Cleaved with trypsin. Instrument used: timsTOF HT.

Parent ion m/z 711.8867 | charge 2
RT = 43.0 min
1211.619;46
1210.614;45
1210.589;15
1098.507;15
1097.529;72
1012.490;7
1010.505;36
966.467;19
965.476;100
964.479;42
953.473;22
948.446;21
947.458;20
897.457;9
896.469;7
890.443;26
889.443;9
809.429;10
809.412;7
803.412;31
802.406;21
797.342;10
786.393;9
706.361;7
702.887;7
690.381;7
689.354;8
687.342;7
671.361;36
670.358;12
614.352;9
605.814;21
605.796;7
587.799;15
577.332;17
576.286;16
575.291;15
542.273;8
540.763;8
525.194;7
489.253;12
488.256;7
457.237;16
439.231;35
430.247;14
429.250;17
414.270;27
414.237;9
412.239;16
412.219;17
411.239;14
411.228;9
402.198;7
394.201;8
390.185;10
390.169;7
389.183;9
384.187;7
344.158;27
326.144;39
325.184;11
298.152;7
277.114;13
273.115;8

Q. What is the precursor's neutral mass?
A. With 1.00728 as the proton mass, (m/z − 1.00728) × 2 = 1421.759 Da.

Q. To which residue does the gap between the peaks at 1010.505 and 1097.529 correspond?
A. Peak-to-peak difference 87.024; matches serine (S), residue mass 87.032.

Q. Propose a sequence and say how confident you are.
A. IVLSGGSTMYPGLK - firm, 99%

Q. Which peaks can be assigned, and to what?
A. 1097.529 y11; 1211.619 y12 13C; 1210.614 y12; 1010.505 y10; 414.270 y4; 953.473 y9; 605.814 y12²⁺; 577.332 y5; 809.429 y7; 614.352 b7; 540.763 y11-NH3²⁺; 896.469 y8; 702.887 precursor-H2O²⁺

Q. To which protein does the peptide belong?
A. Actin, cytoplasmic 2 (NEF87_003313, A0ABY6HUK8), residues 300 to 313.